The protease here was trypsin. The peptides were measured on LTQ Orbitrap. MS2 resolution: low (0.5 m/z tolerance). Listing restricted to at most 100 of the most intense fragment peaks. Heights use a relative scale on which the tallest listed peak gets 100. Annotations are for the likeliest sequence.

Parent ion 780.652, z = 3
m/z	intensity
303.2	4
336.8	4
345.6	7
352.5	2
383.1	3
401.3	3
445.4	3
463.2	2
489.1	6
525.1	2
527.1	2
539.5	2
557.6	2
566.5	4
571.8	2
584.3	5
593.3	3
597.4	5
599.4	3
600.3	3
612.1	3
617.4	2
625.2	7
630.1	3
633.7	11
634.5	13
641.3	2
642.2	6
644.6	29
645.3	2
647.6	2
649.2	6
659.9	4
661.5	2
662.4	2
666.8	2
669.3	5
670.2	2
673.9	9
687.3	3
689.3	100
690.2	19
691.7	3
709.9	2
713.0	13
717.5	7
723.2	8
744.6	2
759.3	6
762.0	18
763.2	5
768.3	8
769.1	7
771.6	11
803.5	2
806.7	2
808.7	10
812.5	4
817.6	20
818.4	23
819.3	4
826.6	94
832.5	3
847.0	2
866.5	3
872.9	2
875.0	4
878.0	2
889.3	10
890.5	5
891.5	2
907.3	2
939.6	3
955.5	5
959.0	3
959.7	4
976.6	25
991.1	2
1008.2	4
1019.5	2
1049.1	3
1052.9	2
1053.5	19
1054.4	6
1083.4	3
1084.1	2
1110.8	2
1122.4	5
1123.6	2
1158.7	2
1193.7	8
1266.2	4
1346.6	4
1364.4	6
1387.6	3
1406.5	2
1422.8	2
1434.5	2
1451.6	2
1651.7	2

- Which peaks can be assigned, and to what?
  m/z 303.2: y2 +QR
m/z 463.2: y3 +C[Carbamidomethyl]
m/z 689.3: y5 +PE
m/z 818.4: y6 +E
m/z 889.3: y7 +A
m/z 976.6: y8 +S
m/z 644.6: y11^2+ +PDV
m/z 1053.5: b9
m/z 1451.6: b13
m/z 762.0: b14^2+ +A
m/z 1651.7: b15 +E
m/z 826.6: b15^2+
m/z 875.0: b16^2+ +P
m/z 939.6: b17^2+ +E
m/z 955.5: b9-H3PO4
m/z 584.3: b11-H3PO4^2+
m/z 673.9: b12-H2O^2+
m/z 713.0: b14-H3PO4^2+
m/z 817.6: b15-H2O^2+
m/z 633.7: b11^2+ or b12-H3PO4^2+
m/z 690.2: y5 isotope
m/z 819.3: y6 isotope
m/z 1054.4: b9 isotope

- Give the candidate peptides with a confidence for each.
  RVAS[Phospho]EDEDAPDVSAEPEC[Carbamidomethyl]QR 0.99

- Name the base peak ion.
  That peak, m/z 689.3, is y5: the last 5 residues (PECQR), charge 1+.

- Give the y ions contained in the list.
  y2, y3, y5, y6, y7, y8 and y11.